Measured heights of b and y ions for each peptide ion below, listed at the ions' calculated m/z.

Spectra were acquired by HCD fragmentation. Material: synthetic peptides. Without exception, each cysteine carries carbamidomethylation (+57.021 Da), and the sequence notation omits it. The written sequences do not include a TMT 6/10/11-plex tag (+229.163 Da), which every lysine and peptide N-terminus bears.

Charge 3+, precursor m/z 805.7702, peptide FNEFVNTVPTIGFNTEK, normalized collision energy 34
• 1235.683;100 (y9)
• 866.461;69 (b5)
• 924.499;61 (y6)
• 767.393;60 (b4)
• 867.477;41 (y5)
• 618.345;40 (y9++)
• 1081.552;36 (b7)
• 1180.620;36 (b8)
• 376.276;28 (y1)
• 720.409;26 (y4)
• 620.324;25 (b3)
• 980.504;25 (b6)
• 606.366;22 (y3)
• 505.318;21 (y2)
• 1138.631;7 (y8)
• 491.282;3 (b2)

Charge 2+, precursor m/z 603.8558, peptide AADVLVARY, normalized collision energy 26
• 720.440;100 (y6)
• 487.271;99 (b3)
• 513.319;75 (b8++)
• 699.424;49 (b5)
• 798.492;30 (b6)
• 586.340;29 (b4)
• 906.504;16 (y8)
• 869.529;15 (b7)
• 301.207;14 (b1)
• 621.372;9 (y5)
• 835.467;9 (y7)
• 372.244;6 (b2)
• 409.219;5 (y3)
• 182.081;2 (y1)

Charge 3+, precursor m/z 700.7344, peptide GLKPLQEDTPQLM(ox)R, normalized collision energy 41
• 670.403;100 (b8++)
• 379.270;65 (b3++)
• 175.119;59 (y1)
• 400.276;41 (b2)
• 287.192;40 (b1)
• 484.339;31 (b5++)
• 548.368;31 (b6++)
• 720.927;28 (b9++)
• 612.889;20 (b7++)
• 757.534;20 (b3)
• 427.797;8 (b4++)
• 833.482;7 (b11++)
• 1339.799;5 (b8)
• 769.453;4 (b10++)
• 761.397;3 (y6)
• 967.670;3 (b5)
• 563.297;2 (y4)
• 660.350;2 (y5)
• 1095.729;2 (b6)
• 1440.846;2 (b9)
• 1224.772;1 (b7)

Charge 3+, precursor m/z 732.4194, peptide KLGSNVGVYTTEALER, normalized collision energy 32
• 557.853;100 (b7++)
• 607.387;86 (b8++)
• 479.808;81 (b5++)
• 529.342;57 (b6++)
• 982.484;57 (y8)
• 1138.574;52 (y10)
• 175.119;38 (y1)
• 819.421;33 (y7)
• 488.283;29 (y4)
• 688.919;29 (b9++)
• 718.373;29 (y6)
• 739.443;19 (b10++)
• 854.488;19 (b12++)
• 890.006;19 (b13++)
• 422.786;14 (b4++)
• 1081.552;14 (y9)
• 294.218;10 (b1++)
• 350.760;10 (b2++)
• 379.270;10 (b3++)
• 958.609;10 (b5)
• 1011.070;10 (b15++)
• 1114.698;10 (b7)
• 1237.642;10 (y11)
• 587.428;5 (b1)
• 617.325;5 (y5)
• 789.966;5 (b11++)
• 1213.767;5 (b8)
• 1495.739;5 (y14)

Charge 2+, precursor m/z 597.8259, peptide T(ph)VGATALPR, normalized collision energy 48
• 272.172;100 (y2)
• 175.119;89 (y1)
• 685.399;32 (y7)
• 456.293;18 (y4)
• 385.256;15 (y3)
• 784.468;15 (y8)
• 411.184;14 (b1)
• 557.341;11 (y5)
• 567.274;8 (b3)
• 628.378;7 (y6)
• 638.311;5 (b4)
• 510.253;3 (b2)

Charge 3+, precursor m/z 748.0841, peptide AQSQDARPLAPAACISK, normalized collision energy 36
• 742.434;100 (y12++)
• 759.383;58 (b5)
• 975.549;23 (y7)
• 1256.723;14 (y10)
• 463.308;13 (y2)
• 493.764;13 (b7++)
• 376.276;11 (y1)
• 301.207;9 (b1)
• 736.422;9 (y4)
• 429.266;8 (b2)
• 971.523;8 (y16++)
• 807.460;7 (y5)
• 833.930;7 (b14++)
• 634.351;6 (b10++)
• 907.493;6 (y15++)
• 488.278;5 (y7++)
• 576.392;5 (y3)
• 644.357;4 (b4)
• 753.915;4 (b13++)
• 830.421;4 (b6)
• 878.497;4 (y6)
• 1046.587;4 (y8)
• 516.298;3 (b3)
• 598.833;3 (b9++)
• 706.916;3 (y11++)
• 718.396;3 (b12++)
• 890.472;3 (b15++)
• 933.988;3 (b16++)
• 1267.696;3 (b10)
• 523.797;2 (y8++)
• 799.948;2 (y13++)
• 863.977;2 (y14++)
• 986.522;2 (b7)
• 682.878;1 (b11++)

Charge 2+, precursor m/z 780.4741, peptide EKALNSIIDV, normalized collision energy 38
• 551.337;100 (b6++)
• 607.879;43 (b7++)
• 507.821;34 (b5++)
• 721.935;33 (b9++)
• 664.421;16 (b8++)
• 1101.667;6 (b6)
• 233.113;5 (y2)
• 1014.635;5 (b5)
• 900.592;3 (b4)
• 1214.751;3 (b7)
• 359.213;2 (b1)
• 716.471;2 (b2)
• 787.508;2 (b3)